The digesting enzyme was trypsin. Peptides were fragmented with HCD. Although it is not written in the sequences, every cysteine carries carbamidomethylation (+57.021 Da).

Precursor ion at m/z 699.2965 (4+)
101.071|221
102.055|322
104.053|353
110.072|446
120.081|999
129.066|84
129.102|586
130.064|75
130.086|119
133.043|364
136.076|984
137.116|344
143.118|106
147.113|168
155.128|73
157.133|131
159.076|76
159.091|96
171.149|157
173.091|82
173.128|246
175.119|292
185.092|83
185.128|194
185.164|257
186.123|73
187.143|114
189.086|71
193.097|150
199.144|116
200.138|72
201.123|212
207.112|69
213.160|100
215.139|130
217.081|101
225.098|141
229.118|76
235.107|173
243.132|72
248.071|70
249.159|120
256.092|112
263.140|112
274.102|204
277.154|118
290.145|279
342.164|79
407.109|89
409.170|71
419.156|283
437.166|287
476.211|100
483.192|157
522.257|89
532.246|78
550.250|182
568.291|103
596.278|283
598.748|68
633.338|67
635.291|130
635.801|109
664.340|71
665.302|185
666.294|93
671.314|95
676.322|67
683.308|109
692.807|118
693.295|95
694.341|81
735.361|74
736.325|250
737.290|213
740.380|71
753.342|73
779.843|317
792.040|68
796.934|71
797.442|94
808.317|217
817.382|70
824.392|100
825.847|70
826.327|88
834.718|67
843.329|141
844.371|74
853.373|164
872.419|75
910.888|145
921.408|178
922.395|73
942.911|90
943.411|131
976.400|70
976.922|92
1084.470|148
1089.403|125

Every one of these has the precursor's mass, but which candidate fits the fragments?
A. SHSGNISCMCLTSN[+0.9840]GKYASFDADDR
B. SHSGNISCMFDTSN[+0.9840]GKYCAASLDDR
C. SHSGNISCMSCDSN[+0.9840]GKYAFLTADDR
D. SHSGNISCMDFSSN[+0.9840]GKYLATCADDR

Answer: D
The matched b and y ions number 11 for A, 12 for B, 11 for C and 21 for D.

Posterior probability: 99%
Interpreted peaks:
104.053  imm M
110.072  imm H
120.081  imm F
133.043  imm C(cam)
136.076  imm Y
157.133  int LA-CO
173.091  int AT
173.128  int IS-CO
175.119  y(1)
185.128  int LA
186.123  int GK
201.123  int IS
207.112  int FS-CO
225.098  b(2)
235.107  int FS
248.071  int SC
249.159  int YL-CO
277.154  int YL
290.145  y(2)
342.164  b(7)++
437.166  int DFSS
476.211  y(4)
483.192  b(5)
596.278  b(6)
635.291  y(11)++
665.302  b(7)-H2O
683.308  b(7)
692.807  y(12)++
736.325  y(13)++
737.290  y(6)
779.843  y(14)++
808.317  y(7)
843.329  b(8)
844.371  y(15)-H2O++
853.373  y(15)++
910.888  y(16)++
921.408  y(8)
976.400  y(17)++
1084.470  y(9)
1089.403  b(10)